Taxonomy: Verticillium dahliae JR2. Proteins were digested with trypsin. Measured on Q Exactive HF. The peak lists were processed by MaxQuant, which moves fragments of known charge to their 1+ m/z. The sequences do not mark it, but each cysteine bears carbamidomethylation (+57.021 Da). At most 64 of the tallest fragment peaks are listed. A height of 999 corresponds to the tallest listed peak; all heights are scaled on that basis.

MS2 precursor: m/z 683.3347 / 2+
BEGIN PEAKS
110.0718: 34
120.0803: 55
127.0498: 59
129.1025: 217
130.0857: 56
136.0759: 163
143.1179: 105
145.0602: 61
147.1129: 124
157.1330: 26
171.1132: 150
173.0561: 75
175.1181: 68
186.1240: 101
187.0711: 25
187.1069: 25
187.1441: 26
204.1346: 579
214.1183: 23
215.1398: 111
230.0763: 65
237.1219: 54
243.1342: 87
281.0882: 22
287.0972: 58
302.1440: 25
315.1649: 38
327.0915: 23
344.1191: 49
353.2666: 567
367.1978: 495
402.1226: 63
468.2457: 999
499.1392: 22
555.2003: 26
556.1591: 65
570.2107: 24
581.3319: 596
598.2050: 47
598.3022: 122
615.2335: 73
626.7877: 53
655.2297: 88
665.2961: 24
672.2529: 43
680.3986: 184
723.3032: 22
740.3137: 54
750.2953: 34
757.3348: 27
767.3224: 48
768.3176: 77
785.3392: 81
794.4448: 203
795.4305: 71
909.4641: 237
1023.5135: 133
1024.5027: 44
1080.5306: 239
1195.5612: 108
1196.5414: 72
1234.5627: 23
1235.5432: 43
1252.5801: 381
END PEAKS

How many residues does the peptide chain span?
13 amino acid residues.

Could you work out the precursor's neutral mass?
With 1.00728 as the proton mass, (m/z − 1.00728) × 2 = 1364.655 Da.

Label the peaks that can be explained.
- 147.1129: y1+
- 204.1346: y2+
- 367.1978: y3+
- 468.2457: y4+
- 581.3319: y5+
- 680.3986: y6+
- 794.4448: y7+
- 909.4641: y8+
- 1023.5135: y9+
- 1080.5306: y10+
- 1195.5612: y11+
- 1252.5801: y12+
- 626.7877: y12++
- 171.1132: b2+
- 785.3392: b8+
- 129.1025: y1-H2O+
- 130.0857: y1-NH3+
- 186.1240: y2-H2O+
- 187.1069: y2-NH3+
- 1234.5627: y12-H2O+
- 1235.5432: y12-NH3+
- 555.2003: b6-NH3+
- 768.3176: b8-NH3+
- 143.1179: a2+
- 145.0602: int GN[Deamidated]-CO
- 173.0561: int GN[Deamidated]
- 187.1441: int IT-CO
- 214.1183: int NV
- 215.1398: int IT
- 230.0763: int ND
- 287.0972: int N[Deamidated]GN
- 344.1191: int NDN
- 402.1226: int N[Deamidated]GND
- 136.0759: immonium Y

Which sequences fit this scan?
LGN[Deamidated]GNDNVITYGK (0.99)